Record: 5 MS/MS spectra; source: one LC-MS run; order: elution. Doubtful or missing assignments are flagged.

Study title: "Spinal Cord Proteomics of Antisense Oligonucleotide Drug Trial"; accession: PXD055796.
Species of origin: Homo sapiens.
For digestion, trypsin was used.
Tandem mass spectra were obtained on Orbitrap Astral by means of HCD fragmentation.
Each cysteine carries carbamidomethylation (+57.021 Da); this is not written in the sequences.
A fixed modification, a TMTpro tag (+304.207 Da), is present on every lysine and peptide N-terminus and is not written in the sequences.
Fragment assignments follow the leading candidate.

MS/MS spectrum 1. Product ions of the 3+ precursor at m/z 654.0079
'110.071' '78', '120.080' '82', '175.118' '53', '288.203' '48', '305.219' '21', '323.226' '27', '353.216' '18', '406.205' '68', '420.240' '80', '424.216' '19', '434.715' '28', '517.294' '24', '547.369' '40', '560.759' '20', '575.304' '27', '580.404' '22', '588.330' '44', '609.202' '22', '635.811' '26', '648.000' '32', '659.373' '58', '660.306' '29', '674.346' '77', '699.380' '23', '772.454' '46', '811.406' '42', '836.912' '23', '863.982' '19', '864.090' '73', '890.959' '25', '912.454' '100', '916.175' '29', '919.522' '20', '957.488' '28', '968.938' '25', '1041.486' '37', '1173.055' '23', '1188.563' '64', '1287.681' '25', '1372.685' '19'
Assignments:
175.118 → y1 +R
288.203 → y2 +I
674.346 → y6
811.406 → y7 +H
406.205 → y7²⁺
912.454 → y8 +T
1041.486 → y9 +E
1188.563 → y10 +F
1372.685 → y12 +AL
420.240 → b1 +D
517.294 → b2 +P
588.330 → b3 +A
659.373 → b4 +A
772.454 → b5 +L
919.522 → b6 +F
836.912 → b13²⁺
648.000 → prec-H2O³⁺
353.216 → int(PAAL)
110.071 → imm H
120.080 → imm F
Peptide: DPAALFETHGAEEIR
Probability: 99%
Protein match: Conserved oligomeric Golgi complex subunit 1 (COG1, Q8WTW3) | Position in protein: 17-31 | Protein's organism: Homo sapiens

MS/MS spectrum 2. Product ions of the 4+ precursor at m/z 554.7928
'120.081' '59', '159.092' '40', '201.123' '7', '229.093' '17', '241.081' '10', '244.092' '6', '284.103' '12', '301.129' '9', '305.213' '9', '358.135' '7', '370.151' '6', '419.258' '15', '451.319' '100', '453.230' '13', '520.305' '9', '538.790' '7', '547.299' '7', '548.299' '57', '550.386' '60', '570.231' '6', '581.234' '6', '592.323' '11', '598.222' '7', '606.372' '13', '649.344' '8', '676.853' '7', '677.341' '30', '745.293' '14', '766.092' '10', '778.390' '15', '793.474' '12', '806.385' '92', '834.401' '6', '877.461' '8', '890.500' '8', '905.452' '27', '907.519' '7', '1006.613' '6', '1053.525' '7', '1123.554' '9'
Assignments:
451.319 → y1 +K
550.386 → y2 +V
793.474 → y4 +NE
907.519 → y5 +N
547.299 → y6²⁺ +W
419.258 → b1 +N
548.299 → b2 +E
677.341 → b3 +E
806.385 → b4 +E
905.452 → b5 +V
1123.554 → b7 +FA
538.790 → y6-NH3²⁺
520.305 → a2
649.344 → a3
778.390 → a4
877.461 → a5
229.093 → int(NN)
244.092 → int(NE)
301.129 → int(WN)
358.135 → int(NNE)
120.081 → imm F
159.092 → imm W
305.213 → whole tag
Peptide: NEEEVFAWNNEVK
Probability: 99%
Protein match: Alpha-aminoadipic semialdehyde dehydrogenase (ALDH7A1, P49419) | Position in protein: 440-452 | Protein's organism: Homo sapiens

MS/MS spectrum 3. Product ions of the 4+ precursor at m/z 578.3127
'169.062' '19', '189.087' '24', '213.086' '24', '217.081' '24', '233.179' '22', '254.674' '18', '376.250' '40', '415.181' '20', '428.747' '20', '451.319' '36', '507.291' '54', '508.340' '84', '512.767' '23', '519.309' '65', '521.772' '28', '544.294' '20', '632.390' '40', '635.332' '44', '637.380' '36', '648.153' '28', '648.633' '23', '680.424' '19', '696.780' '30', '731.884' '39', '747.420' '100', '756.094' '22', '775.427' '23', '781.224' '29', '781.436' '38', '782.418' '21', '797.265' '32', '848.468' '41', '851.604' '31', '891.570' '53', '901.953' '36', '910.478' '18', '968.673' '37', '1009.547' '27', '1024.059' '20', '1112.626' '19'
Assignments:
451.319 → y1 +K
508.340 → y2 +G
254.674 → y2²⁺
637.380 → y3 +E
781.436 → y5 +GS
910.478 → y6 +E
731.884 → y11²⁺
782.418 → y12²⁺ +T
519.309 → b2 +VD
632.390 → b3 +I
747.420 → b4 +D
848.468 → b5 +T
189.087 → int(DT-CO)
213.086 → int(PD)
217.081 → int(DT)
Peptide: VDIDTPDINIEGSEGK
Probability: 99%
Protein match: Neuroblast differentiation-associated protein AHNAK (AHNAK, Q09666) | Position in protein: 3712-3727 | Protein's organism: Homo sapiens

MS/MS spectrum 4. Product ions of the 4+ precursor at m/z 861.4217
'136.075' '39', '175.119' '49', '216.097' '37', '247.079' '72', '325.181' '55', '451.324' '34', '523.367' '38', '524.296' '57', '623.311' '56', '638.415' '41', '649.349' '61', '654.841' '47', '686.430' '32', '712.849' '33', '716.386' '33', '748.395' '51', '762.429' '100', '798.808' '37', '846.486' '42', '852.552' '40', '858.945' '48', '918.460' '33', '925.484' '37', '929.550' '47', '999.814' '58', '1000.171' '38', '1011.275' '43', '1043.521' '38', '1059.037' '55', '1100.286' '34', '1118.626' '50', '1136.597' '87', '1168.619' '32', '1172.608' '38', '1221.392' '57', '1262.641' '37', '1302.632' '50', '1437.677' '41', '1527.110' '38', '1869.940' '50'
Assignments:
175.119 → y1 +R
623.311 → y5
1437.677 → y12
649.349 → b3 +SQE
762.429 → b4 +L
Peptide: SQELQSQISQCNNALENSEELLEFATR
Probability: 60%

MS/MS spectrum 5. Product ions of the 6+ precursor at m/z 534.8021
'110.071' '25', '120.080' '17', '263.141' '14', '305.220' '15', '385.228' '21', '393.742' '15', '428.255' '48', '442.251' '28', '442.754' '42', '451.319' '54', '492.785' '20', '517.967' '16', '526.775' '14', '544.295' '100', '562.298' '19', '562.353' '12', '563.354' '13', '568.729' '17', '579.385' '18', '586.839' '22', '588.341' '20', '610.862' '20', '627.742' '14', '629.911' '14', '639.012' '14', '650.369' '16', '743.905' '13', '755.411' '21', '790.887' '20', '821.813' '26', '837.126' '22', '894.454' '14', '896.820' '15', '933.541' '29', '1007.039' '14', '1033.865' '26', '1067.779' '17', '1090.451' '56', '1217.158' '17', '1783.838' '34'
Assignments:
451.319 → y1 +K
579.385 → y2 +Q
385.228 → b4²⁺
442.251 → b5²⁺ +N
544.295 → b7²⁺ +FG
650.369 → b9²⁺ +IV
562.353 → y2-NH3
1007.039 → b16-H2O²⁺
110.071 → imm H
120.080 → imm F
Peptide: VIHDNFGIVEGLMTTVHAITATQK
Probability: 90%
Protein match: Glyceraldehyde-3-phosphate dehydrogenase (GAPDH, P04406) | Position in protein: 163-186 | Protein's organism: Homo sapiens